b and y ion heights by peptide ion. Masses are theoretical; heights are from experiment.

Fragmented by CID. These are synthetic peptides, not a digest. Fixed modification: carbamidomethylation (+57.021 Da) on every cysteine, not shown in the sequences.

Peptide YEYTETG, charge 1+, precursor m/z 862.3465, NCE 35
```
	m/z: 293.1132 intensity: 12 ion: b2+
	m/z: 407.1772 intensity: 4 ion: y4+
	m/z: 456.1765 intensity: 17 ion: b3+
	m/z: 557.2242 intensity: 22 ion: b4+
	m/z: 570.2406 intensity: 21 ion: y5+
	m/z: 686.2668 intensity: 100 ion: b5+
	m/z: 787.3145 intensity: 75 ion: b6+
```

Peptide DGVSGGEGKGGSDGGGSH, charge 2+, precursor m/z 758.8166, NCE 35
```
	m/z: 243.1088 intensity: 1 ion: y2+
	m/z: 272.1241 intensity: 1 ion: b3+
	m/z: 357.1517 intensity: 2 ion: y4+
	m/z: 359.1561 intensity: 2 ion: b4+
	m/z: 365.6412 intensity: 1 ion: y9++
	m/z: 414.1732 intensity: 25 ion: y5+
	m/z: 416.1776 intensity: 2 ion: b5+
	m/z: 458.1994 intensity: 3 ion: y11++
	m/z: 473.1991 intensity: 1 ion: b6+
	m/z: 529.2001 intensity: 4 ion: y6+
	m/z: 551.2314 intensity: 5 ion: y13++
	m/z: 579.7421 intensity: 14 ion: y14++
	m/z: 580.7444 intensity: 3 ion: b14++
	m/z: 602.2416 intensity: 7 ion: b7+
	m/z: 616.2321 intensity: 5 ion: y7+
	m/z: 623.2582 intensity: 56 ion: y15++
	m/z: 659.2631 intensity: 2 ion: b8+
	m/z: 672.7924 intensity: 4 ion: y16++
	m/z: 673.2536 intensity: 10 ion: y8+
	m/z: 681.2819 intensity: 3 ion: b17++
	m/z: 701.3031 intensity: 100 ion: y17++
	m/z: 730.2751 intensity: 33 ion: y9+
	m/z: 787.3581 intensity: 6 ion: b9+
	m/z: 844.3795 intensity: 3 ion: b10+
	m/z: 858.3701 intensity: 5 ion: y10+
	m/z: 901.4010 intensity: 2 ion: b11+
	m/z: 915.3915 intensity: 25 ion: y11+
	m/z: 988.4330 intensity: 6 ion: b12+
	m/z: 1044.4341 intensity: 3 ion: y12+
	m/z: 1101.4556 intensity: 6 ion: y13+
	m/z: 1103.4600 intensity: 34 ion: b13+
	m/z: 1158.4771 intensity: 8 ion: y14+
	m/z: 1160.4814 intensity: 3 ion: b14+
	m/z: 1217.5029 intensity: 1 ion: b15+
	m/z: 1245.5090 intensity: 11 ion: y15+
	m/z: 1274.5244 intensity: 3 ion: b16+
	m/z: 1344.5775 intensity: 3 ion: y16+
	m/z: 1361.5564 intensity: 10 ion: b17+
```

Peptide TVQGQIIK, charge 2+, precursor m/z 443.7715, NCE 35
```
	m/z: 147.1128 intensity: 2 ion: y1+
	m/z: 201.1234 intensity: 26 ion: b2+
	m/z: 260.1969 intensity: 3 ion: y2+
	m/z: 329.1819 intensity: 8 ion: b3+
	m/z: 343.7134 intensity: 20 ion: y6++
	m/z: 373.2809 intensity: 2 ion: y3+
	m/z: 386.2034 intensity: 47 ion: b4+
	m/z: 393.2476 intensity: 2 ion: y7++
	m/z: 558.3610 intensity: 20 ion: y5+
	m/z: 627.3461 intensity: 2 ion: b6+
	m/z: 686.4196 intensity: 100 ion: y6+
	m/z: 740.4301 intensity: 6 ion: b7+
```

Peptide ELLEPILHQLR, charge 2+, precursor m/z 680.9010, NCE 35
```
	m/z: 243.1339 intensity: 13 ion: b2+
	m/z: 288.2030 intensity: 2 ion: y2+
	m/z: 356.2180 intensity: 4 ion: b3+
	m/z: 416.2616 intensity: 7 ion: y3+
	m/z: 438.7743 intensity: 25 ion: y7++
	m/z: 485.2606 intensity: 9 ion: b4+
	m/z: 503.2956 intensity: 4 ion: y8++
	m/z: 553.3205 intensity: 20 ion: y4+
	m/z: 559.8376 intensity: 18 ion: y9++
	m/z: 616.3797 intensity: 7 ion: y10++
	m/z: 666.4045 intensity: 12 ion: y5+
	m/z: 695.3974 intensity: 2 ion: b6+
	m/z: 779.4886 intensity: 3 ion: y6+
	m/z: 808.4815 intensity: 4 ion: b7+
	m/z: 876.5414 intensity: 100 ion: y7+
	m/z: 945.5404 intensity: 4 ion: b8+
	m/z: 1005.5840 intensity: 13 ion: y8+
	m/z: 1073.5990 intensity: 2 ion: b9+
	m/z: 1118.6681 intensity: 4 ion: y9+
	m/z: 1186.6830 intensity: 3 ion: b10+
```

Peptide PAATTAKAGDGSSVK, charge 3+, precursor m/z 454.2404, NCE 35
```
	m/z: 147.1128 intensity: 3 ion: y1+
	m/z: 169.0972 intensity: 18 ion: b2+
	m/z: 240.1343 intensity: 9 ion: b3+
	m/z: 246.1812 intensity: 4 ion: y2+
	m/z: 296.6505 intensity: 2 ion: y6++
	m/z: 321.1845 intensity: 2 ion: b7++
	m/z: 325.1612 intensity: 2 ion: y7++
	m/z: 341.1819 intensity: 5 ion: b4+
	m/z: 356.7030 intensity: 8 ion: b8++
	m/z: 360.6798 intensity: 6 ion: y8++
	m/z: 385.2138 intensity: 9 ion: b9++
	m/z: 420.2453 intensity: 3 ion: y4+
	m/z: 424.7273 intensity: 10 ion: y9++
	m/z: 442.2296 intensity: 73 ion: b5+
	m/z: 460.2458 intensity: 6 ion: y10++
	m/z: 471.2380 intensity: 1 ion: b11++
	m/z: 477.2667 intensity: 33 ion: y5+
	m/z: 510.7697 intensity: 20 ion: y11++
	m/z: 513.2667 intensity: 7 ion: b6+
	m/z: 514.7540 intensity: 3 ion: b12++
	m/z: 558.2700 intensity: 5 ion: b13++
	m/z: 561.2935 intensity: 45 ion: y12++
	m/z: 592.2937 intensity: 9 ion: y6+
	m/z: 596.8120 intensity: 100 ion: y13++
	m/z: 607.8042 intensity: 3 ion: b14++
	m/z: 632.3306 intensity: 54 ion: y14++
	m/z: 641.3617 intensity: 7 ion: b7+
	m/z: 649.3151 intensity: 21 ion: y7+
	m/z: 720.3522 intensity: 25 ion: y8+
	m/z: 848.4472 intensity: 2 ion: y9+
```

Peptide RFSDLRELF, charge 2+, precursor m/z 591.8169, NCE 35
```
	m/z: 279.1703 intensity: 4 ion: y2+
	m/z: 388.2141 intensity: 11 ion: b6++
	m/z: 391.2088 intensity: 1 ion: b3+
	m/z: 408.2129 intensity: 2 ion: y3+
	m/z: 452.7354 intensity: 17 ion: b7++
	m/z: 506.2358 intensity: 97 ion: b4+
	m/z: 509.2774 intensity: 35 ion: b8++
	m/z: 564.3140 intensity: 2 ion: y4+
	m/z: 619.3198 intensity: 3 ion: b5+
	m/z: 677.3981 intensity: 100 ion: y5+
	m/z: 792.4250 intensity: 1 ion: y6+
	m/z: 879.4570 intensity: 2 ion: y7+
	m/z: 904.4636 intensity: 9 ion: b7+
	m/z: 1017.5476 intensity: 7 ion: b8+
	m/z: 1026.5255 intensity: 5 ion: y8+
```

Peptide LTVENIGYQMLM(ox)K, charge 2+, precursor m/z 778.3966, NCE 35
```
	m/z: 294.1482 intensity: 6 ion: y2+
	m/z: 407.2323 intensity: 9 ion: y3+
	m/z: 415.2010 intensity: 1 ion: y6++
	m/z: 443.2500 intensity: 4 ion: b4+
	m/z: 538.2728 intensity: 18 ion: y4+
	m/z: 557.2930 intensity: 6 ion: b5+
	m/z: 621.7965 intensity: 3 ion: y10++
	m/z: 666.3314 intensity: 18 ion: y5+
	m/z: 670.3770 intensity: 20 ion: b6+
	m/z: 671.3307 intensity: 25 ion: y11++
	m/z: 721.8546 intensity: 2 ion: y12++
	m/z: 727.3985 intensity: 4 ion: b7+
	m/z: 829.3947 intensity: 17 ion: y6+
	m/z: 886.4161 intensity: 100 ion: y7+
	m/z: 890.4618 intensity: 4 ion: b8+
	m/z: 999.5002 intensity: 14 ion: y8+
	m/z: 1018.5204 intensity: 7 ion: b9+
	m/z: 1113.5431 intensity: 20 ion: y9+
	m/z: 1149.5609 intensity: 5 ion: b10+
	m/z: 1242.5857 intensity: 12 ion: y10+
	m/z: 1262.6449 intensity: 4 ion: b11+
	m/z: 1341.6542 intensity: 5 ion: y11+
	m/z: 1409.6803 intensity: 6 ion: b12+
```

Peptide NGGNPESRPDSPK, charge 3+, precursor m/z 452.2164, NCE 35
```
	m/z: 172.0717 intensity: 7 ion: b2+
	m/z: 229.0931 intensity: 4 ion: b3+
	m/z: 331.1976 intensity: 9 ion: y3+
	m/z: 343.1360 intensity: 9 ion: b4+
	m/z: 393.7089 intensity: 35 ion: y7++
	m/z: 446.2245 intensity: 11 ion: y4+
	m/z: 458.2302 intensity: 2 ion: y8++
	m/z: 506.7565 intensity: 100 ion: y9++
	m/z: 512.7258 intensity: 4 ion: b10++
	m/z: 543.2773 intensity: 9 ion: y5+
	m/z: 563.7780 intensity: 17 ion: y10++
	m/z: 592.2888 intensity: 39 ion: y11++
	m/z: 620.7994 intensity: 74 ion: y12++
```

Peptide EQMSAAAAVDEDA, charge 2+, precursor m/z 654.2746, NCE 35
```
	m/z: 205.0819 intensity: 3 ion: y2+
	m/z: 334.1245 intensity: 2 ion: y3+
	m/z: 449.1514 intensity: 58 ion: y4+
	m/z: 476.1810 intensity: 3 ion: b4+
	m/z: 547.2181 intensity: 12 ion: b5+
	m/z: 548.2198 intensity: 24 ion: y5+
	m/z: 618.2552 intensity: 45 ion: b6+
	m/z: 619.2570 intensity: 44 ion: y6+
	m/z: 689.2923 intensity: 28 ion: b7+
	m/z: 690.2941 intensity: 54 ion: y7+
	m/z: 760.3294 intensity: 24 ion: b8+
	m/z: 761.3312 intensity: 20 ion: y8+
	m/z: 832.3683 intensity: 4 ion: y9+
	m/z: 859.3978 intensity: 100 ion: b9+
	m/z: 974.4247 intensity: 3 ion: b10+
	m/z: 1103.4674 intensity: 3 ion: b11+
```

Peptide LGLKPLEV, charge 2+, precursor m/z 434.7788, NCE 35
```
	m/z: 171.1128 intensity: 5 ion: b2+
	m/z: 247.1288 intensity: 3 ion: y2+
	m/z: 284.1969 intensity: 4 ion: b3+
	m/z: 349.7260 intensity: 3 ion: y6++
	m/z: 376.2393 intensity: 56 ion: b7++
	m/z: 378.2367 intensity: 1 ion: y7++
	m/z: 412.2918 intensity: 11 ion: b4+
	m/z: 457.2657 intensity: 9 ion: y4+
	m/z: 585.3607 intensity: 9 ion: y5+
	m/z: 622.4286 intensity: 15 ion: b6+
	m/z: 698.4447 intensity: 15 ion: y6+
	m/z: 751.4713 intensity: 100 ion: b7+
	m/z: 755.4662 intensity: 7 ion: y7+
```